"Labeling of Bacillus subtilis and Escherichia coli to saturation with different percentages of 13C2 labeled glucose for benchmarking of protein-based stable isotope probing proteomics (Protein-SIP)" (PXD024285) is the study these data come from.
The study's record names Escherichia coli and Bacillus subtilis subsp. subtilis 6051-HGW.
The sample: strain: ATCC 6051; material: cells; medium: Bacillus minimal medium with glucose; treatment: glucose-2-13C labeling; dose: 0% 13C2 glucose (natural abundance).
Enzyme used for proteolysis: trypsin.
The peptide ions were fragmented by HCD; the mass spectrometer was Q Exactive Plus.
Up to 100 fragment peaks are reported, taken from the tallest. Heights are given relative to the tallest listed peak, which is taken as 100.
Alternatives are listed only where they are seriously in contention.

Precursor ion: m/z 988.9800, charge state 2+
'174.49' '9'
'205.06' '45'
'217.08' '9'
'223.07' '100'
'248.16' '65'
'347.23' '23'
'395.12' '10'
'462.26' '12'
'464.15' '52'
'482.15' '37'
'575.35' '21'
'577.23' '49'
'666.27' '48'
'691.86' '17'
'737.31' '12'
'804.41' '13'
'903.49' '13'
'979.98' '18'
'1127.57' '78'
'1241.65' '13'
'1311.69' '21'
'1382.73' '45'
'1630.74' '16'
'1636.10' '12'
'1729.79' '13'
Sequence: EADGSIAALHSVNDLDVTK, carrying a sodium ion in place of a proton (+21.982 Da) at an undetermined site [90%]
Organism: Bacillus subtilis
Precursor neutral mass: 1975.945 Da
Assignments: 205.06: b(2)-H2O, 223.07: b(2), 248.16: y(2), 347.23: y(3), 395.12: b(4), 462.26: y(4), 464.15: b(5)-H2O, 482.15: b(5), 575.35: y(5), 577.23: b(6)-H2O, 666.27: b(7), 691.86: y(13)^2+, 737.31: b(8), 804.41: y(7), 903.49: y(8), 979.98: precursor-H2O^2+, 1127.57: y(10), 1311.69: y(12), 1382.73: y(13), 1630.74: b(16), 1729.79: b(17)